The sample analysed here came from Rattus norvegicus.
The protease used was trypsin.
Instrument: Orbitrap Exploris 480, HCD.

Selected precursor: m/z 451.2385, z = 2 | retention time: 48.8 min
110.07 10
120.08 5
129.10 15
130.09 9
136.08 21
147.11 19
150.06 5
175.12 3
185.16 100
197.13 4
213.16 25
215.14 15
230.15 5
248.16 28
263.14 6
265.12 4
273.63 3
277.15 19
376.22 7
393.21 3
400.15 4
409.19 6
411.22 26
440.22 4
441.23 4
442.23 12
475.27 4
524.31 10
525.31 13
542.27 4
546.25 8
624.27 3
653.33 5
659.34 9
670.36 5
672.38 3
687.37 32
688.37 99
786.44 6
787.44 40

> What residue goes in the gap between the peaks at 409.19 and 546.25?
Between the peaks lies a gap of 137.06, matching histidine (H), for which the residue mass is 137.06.

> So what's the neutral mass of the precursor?
The expression (m/z − 1.00728) × 2 evaluates to 900.462 Da.

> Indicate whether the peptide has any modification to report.
Yes. Present: methylthio (MMTS) blocking on C5.

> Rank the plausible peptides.
EILHC(+45.99)LK, probability 98%

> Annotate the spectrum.
147.11: y1 +K
409.19: y3 +C(+45.99)L
546.25: y4 +H
273.63: y4++
659.34: y5 +L
129.10: y1-H2O
130.09: y1-NH3
265.12: y4-NH3++
475.27: b4-H2O
624.27: b5-H2O
215.14: a2
442.23: precursor-H2O++
110.07: H immonium

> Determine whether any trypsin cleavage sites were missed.
None present.

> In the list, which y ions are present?
y1, y3, y4 and y5.

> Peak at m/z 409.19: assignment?
Identity of m/z 409.19: y3 - the last 3 residues (CLK), charge 1+.